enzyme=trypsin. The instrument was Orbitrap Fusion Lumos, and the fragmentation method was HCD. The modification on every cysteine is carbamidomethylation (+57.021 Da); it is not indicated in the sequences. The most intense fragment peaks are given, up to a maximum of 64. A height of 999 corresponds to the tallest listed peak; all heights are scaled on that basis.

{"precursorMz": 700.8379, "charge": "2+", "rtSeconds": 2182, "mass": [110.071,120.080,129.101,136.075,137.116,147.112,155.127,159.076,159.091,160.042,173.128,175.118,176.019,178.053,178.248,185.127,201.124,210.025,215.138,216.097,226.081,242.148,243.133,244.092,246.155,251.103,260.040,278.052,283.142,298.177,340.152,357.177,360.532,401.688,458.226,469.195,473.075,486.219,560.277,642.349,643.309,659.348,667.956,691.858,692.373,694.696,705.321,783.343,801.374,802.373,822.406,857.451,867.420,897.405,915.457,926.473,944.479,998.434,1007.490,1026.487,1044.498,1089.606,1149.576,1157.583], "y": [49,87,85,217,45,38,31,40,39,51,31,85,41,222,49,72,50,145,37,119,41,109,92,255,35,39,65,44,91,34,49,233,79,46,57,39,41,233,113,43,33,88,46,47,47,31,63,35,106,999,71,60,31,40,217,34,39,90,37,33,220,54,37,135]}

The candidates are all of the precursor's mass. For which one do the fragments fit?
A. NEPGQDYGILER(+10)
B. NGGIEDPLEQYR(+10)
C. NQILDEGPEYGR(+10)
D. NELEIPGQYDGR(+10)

D fits best. Matches (b and y ions) = 3 for A, 1 for B, 3 for C and 12 for D.

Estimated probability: 0.99
Matched peaks: y7 802.373, b2 244.092, b4 486.219, b3 357.177, b9 1044.498, y8 915.457, imm. Y 136.075, y10 1157.583, a2 216.097, y2 242.148, int EL 243.133, int PGQ 283.142, y1 185.127, y6 705.321, y8^2 458.226, b3-NH3 340.152, y7^2 401.688, b2-H2O 226.081, b4-NH3 469.195, int EL-CO 215.138, b9-H2O 1026.487